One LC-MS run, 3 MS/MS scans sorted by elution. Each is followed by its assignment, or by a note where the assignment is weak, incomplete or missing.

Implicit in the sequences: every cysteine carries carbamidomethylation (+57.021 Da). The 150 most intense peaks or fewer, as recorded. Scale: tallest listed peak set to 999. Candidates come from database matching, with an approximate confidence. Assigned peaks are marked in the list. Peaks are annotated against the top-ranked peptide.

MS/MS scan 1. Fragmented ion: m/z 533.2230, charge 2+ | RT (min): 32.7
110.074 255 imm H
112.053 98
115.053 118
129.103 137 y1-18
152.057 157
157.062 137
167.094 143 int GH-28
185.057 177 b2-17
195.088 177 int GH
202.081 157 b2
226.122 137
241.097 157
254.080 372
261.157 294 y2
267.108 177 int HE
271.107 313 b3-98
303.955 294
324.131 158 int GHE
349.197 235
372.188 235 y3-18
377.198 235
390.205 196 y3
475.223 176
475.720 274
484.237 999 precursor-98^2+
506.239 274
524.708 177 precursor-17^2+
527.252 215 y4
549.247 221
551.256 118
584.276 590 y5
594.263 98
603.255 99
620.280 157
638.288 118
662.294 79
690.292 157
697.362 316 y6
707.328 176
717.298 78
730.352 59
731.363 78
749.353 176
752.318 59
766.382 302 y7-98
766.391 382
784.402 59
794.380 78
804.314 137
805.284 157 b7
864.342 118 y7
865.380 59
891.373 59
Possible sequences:
1. SNS(ph)LGHENK 0.85
2. S(ph)NSLGHENK 0.10
Modified residues: phosphorylation on S3
Molecular formula: C39H65N14O19P
Theoretical neutral mass: 1064.4288 Da
Matched intensity: 51%

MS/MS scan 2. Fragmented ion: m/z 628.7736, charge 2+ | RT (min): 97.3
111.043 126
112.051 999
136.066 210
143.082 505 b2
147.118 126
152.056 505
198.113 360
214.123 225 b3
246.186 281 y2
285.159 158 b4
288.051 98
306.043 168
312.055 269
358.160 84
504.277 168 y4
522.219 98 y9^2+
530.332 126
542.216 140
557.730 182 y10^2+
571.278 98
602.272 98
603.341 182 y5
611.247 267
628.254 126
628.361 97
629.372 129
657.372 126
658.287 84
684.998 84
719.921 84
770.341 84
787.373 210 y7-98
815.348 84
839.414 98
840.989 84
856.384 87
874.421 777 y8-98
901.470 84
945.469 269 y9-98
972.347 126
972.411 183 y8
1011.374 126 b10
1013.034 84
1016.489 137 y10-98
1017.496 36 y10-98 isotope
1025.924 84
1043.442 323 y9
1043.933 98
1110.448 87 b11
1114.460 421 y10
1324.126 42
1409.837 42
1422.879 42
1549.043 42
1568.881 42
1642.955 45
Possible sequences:
1. AAAASS(ph)DVEEVK 0.65
2. AAAAS(ph)SDVEEVK 0.35

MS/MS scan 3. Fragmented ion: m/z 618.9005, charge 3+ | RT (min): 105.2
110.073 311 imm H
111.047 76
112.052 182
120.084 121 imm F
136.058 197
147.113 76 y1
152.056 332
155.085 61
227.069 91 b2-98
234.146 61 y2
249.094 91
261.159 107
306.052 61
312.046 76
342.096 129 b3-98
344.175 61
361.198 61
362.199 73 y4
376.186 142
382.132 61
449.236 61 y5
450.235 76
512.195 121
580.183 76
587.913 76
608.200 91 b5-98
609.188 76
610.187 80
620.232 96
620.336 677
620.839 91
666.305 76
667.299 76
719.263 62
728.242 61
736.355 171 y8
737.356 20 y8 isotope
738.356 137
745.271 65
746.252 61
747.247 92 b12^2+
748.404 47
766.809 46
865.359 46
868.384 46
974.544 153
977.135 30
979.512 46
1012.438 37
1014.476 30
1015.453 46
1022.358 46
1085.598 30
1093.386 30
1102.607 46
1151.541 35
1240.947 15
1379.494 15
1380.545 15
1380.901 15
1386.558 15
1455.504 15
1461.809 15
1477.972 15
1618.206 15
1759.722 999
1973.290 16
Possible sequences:
1. (ac)-S(ph)DDEHHFEASESGASK 0.90
2. (ac)-SDDEHHFEAS(ph)ESGASK 0.10
Modified residues: acetylation on the N-terminus and phosphorylation on S1
Molecular formula: C72H104N21O35P
Theoretical neutral mass: 1853.6741 Da
Matched intensity: 20%

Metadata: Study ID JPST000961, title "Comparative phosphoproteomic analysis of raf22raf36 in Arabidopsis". The sample is from Arabidopsis thaliana. Phosphopeptide-enriched protein digests from Arabidopsis plants analysed by LC-MS/MS on a TripleTOF 5600. Digestion: trypsin. The instrument in this experiment was TripleTOF 5600.